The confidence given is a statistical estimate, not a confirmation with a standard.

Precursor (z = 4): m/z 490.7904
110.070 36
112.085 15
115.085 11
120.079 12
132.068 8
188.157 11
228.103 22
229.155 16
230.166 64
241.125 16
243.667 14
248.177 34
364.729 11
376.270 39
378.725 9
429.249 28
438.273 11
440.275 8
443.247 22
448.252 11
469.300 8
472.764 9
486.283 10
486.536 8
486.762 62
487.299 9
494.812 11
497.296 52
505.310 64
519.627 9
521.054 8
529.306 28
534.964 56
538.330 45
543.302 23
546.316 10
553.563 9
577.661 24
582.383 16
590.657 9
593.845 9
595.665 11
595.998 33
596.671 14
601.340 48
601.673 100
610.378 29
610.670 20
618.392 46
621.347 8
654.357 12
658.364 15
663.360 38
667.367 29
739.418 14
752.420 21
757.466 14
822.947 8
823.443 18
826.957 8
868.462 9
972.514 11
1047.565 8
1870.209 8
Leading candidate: (tmt)-ARGLEESITRLEK(tmt)
How sure: confident
Mods: a TMT 6/10/11-plex tag on the N-terminus and a TMT 6/10/11-plex tag on K13 | Formula: C79[13C]8H152N22[15N]2O26 | Monoisotopic mass: 1959.1519 Da | Cleavages seen: 9 of 12 | Species: Mus musculus | Observed mass: 1959.132 Da
Identified fragments: immonium R-NH3 112.085; b2++ 229.155; intact tag 230.166; y1 376.270; b5++ 378.725; y5++ 438.273; b2-NH3 440.275; b6++ 443.247; b10+++ 448.252; parent-H2O++++ 486.283; parent-H2O++++ M+1 486.536; b7++ 486.762; y2-H2O 487.299; y6++ 494.812; b3-NH3 497.296; y2 505.310; y7++ 538.330; b8++ 543.302; y8-H2O++ 593.845; b4-NH3 610.378; y3 618.392; y9-H2O++ 658.364; b10-NH3++ 663.360; y9++ 667.367; b5-NH3 739.418; y11++ 752.420; y4-NH3 757.466; b6-NH3 868.462; b7 972.514

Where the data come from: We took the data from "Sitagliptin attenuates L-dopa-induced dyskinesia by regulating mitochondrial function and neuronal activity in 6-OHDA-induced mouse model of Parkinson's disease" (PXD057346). The sample originates from Mus musculus. Conditions of this sample: run type: fraction series; material: striatum; mixed conditions: vehicle + L-dopa and sitagliptin + L-dopa; fraction: fraction 03. Proteolysis was carried out with trypsin. The peptide ions were fragmented by HCD; the mass spectrometer was Orbitrap Exploris 240.